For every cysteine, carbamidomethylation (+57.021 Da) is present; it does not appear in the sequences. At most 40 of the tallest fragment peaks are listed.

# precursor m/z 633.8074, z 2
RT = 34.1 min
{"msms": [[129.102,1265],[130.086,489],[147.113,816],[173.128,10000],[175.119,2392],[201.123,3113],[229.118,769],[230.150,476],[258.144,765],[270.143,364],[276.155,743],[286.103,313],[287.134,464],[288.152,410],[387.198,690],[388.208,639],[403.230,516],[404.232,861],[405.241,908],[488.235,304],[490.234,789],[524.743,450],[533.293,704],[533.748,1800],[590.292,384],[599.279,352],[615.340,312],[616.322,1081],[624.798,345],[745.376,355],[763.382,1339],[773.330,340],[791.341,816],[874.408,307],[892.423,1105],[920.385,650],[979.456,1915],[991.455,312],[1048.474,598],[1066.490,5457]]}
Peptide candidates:
  SLSSEETKEEK [confident]
Modifications: none
Formula: C51H87N13O24
Error: +1.2 ppm
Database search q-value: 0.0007
Protein match: Steroid receptor RNA activator 1 (Sra1, Q80VJ2)
Residues: 193-203
Neutral mass: 1265.600 Da
Fragment ions: 173.13: a2+, 1066.49: y9+, 201.12: b2+, 979.46: y8+, 533.75: y9++, 763.38: y6+, 129.10: y1-H2O+, 892.42: y7+, 147.11: y1+, 490.23: y8++, 258.14: y2-H2O+, 276.16: y2+, 533.29: y4+, 1048.47: y9-H2O+, 130.09: y1-NH3+, 230.15: internal-TK, 524.74: y9-H2O++, 288.15: b3+, 590.29: y10++, 270.14: b3-H2O+, 745.38: y6-H2O+, 624.80: precursor-H2O++, 991.46: b9+, 874.41: y7-H2O+, 488.24: internal-EETK

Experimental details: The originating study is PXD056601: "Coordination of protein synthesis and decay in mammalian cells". The sample was obtained from Mus musculus. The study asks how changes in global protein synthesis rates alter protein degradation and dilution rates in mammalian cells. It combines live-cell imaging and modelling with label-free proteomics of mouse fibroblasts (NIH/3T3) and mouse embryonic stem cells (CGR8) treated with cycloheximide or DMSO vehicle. The protease used was trypsin. Instrument = Orbitrap Exploris 480; fragmentation = HCD.